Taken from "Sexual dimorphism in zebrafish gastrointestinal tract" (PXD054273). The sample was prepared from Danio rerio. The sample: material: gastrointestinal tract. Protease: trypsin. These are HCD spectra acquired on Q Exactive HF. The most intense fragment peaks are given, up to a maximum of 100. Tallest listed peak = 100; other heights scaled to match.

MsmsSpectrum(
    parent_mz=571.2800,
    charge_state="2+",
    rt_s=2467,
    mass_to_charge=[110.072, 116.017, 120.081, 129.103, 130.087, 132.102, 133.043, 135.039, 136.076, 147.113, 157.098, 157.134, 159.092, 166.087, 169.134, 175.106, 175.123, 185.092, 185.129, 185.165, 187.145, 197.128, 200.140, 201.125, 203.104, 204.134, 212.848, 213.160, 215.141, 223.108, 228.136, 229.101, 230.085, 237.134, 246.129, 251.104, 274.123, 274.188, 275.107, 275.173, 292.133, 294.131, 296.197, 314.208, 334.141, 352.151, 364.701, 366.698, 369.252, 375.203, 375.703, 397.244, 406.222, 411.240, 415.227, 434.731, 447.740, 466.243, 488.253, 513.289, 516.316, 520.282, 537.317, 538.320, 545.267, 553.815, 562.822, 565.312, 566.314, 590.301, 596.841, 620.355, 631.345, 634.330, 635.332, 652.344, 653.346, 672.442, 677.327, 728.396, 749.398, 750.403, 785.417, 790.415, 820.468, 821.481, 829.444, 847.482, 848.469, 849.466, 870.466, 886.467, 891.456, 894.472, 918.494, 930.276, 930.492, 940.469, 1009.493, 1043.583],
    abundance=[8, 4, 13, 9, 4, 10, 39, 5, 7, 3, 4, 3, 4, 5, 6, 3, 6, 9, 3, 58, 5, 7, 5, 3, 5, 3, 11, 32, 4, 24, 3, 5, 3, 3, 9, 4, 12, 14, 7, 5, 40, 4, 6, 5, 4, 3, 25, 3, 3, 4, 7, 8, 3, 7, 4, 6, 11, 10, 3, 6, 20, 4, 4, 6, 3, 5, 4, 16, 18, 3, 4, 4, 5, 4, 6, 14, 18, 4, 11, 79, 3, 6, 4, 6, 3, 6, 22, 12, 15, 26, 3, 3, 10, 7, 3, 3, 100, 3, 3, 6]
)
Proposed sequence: SYTISWE(cam)AK (0.40) or other (0.60)
Explained peaks: 147.113 (y1), 590.301 (y4), 677.327 (y5), 790.415 (y6), 891.456 (y7), 251.104 (b2), 352.151 (b3), 129.103 (y1-H2O), 130.087 (y1-NH3), 200.140 (y2-H2O), 201.125 (y2-NH3), 334.141 (b3-H2O), 223.108 (a2), 136.076 (immonium Y), 159.092 (immonium W)